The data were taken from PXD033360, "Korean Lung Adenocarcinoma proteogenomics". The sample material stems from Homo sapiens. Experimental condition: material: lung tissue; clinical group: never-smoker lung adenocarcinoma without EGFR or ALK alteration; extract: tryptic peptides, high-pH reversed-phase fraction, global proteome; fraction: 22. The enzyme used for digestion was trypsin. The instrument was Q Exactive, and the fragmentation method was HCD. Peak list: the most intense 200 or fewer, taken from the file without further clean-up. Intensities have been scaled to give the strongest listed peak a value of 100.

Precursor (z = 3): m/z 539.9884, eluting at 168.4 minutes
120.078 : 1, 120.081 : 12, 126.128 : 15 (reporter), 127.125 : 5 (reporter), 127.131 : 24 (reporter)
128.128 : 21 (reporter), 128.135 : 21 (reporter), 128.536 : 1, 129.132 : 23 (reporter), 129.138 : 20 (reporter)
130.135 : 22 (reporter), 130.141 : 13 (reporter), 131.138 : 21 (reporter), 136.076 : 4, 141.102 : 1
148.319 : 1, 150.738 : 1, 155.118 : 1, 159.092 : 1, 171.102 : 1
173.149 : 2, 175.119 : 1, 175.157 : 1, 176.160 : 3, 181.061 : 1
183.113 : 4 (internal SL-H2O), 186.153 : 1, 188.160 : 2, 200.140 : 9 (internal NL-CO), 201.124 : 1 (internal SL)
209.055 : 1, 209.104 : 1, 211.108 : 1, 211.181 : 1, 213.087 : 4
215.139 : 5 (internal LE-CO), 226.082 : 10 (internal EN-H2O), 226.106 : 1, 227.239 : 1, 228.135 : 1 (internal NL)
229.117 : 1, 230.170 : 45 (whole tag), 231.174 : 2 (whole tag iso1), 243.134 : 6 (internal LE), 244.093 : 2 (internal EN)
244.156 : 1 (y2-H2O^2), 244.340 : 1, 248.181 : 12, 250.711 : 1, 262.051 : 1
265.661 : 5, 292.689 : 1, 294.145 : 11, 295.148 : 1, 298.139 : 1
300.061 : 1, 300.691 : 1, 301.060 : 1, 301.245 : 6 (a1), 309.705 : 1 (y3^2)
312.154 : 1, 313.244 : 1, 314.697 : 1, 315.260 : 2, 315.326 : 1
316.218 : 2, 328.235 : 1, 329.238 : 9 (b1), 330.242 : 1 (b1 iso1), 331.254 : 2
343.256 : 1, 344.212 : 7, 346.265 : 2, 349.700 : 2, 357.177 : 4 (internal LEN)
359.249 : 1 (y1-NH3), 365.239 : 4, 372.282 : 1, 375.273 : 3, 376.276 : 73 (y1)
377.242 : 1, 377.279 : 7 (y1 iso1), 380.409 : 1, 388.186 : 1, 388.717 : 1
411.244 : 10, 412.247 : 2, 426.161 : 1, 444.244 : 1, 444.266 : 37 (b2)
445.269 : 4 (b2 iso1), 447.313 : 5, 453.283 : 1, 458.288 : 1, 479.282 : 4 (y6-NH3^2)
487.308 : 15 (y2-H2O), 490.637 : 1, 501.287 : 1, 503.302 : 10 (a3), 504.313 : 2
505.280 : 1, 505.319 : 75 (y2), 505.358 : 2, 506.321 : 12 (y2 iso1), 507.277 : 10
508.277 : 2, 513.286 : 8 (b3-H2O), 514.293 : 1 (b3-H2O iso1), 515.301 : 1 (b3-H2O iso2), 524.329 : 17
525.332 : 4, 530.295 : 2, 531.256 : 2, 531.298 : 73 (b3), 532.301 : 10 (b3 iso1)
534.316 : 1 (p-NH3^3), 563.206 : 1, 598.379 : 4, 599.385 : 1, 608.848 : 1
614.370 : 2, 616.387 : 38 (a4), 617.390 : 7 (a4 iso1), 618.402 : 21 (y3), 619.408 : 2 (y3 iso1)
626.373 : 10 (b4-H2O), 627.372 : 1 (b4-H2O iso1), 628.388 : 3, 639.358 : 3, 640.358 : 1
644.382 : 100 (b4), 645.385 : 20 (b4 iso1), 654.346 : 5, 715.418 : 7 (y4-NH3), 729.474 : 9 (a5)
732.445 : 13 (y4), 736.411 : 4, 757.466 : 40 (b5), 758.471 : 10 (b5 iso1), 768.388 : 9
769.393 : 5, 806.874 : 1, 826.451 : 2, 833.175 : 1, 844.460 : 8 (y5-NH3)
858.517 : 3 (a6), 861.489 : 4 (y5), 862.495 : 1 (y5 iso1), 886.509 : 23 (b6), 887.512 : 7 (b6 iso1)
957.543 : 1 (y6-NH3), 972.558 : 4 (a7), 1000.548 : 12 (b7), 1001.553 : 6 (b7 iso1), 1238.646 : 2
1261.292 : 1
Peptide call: (+229.16)-VDSLLENLEK(+229.16), very strong
Formula: C66[13C]8H126N14[15N]2O23
Calculated mass: 1616.9391 Da
Precursor mass error: +2.6 ppm
Share of listed intensity explained: 81%
Bonds covered: 9 of 9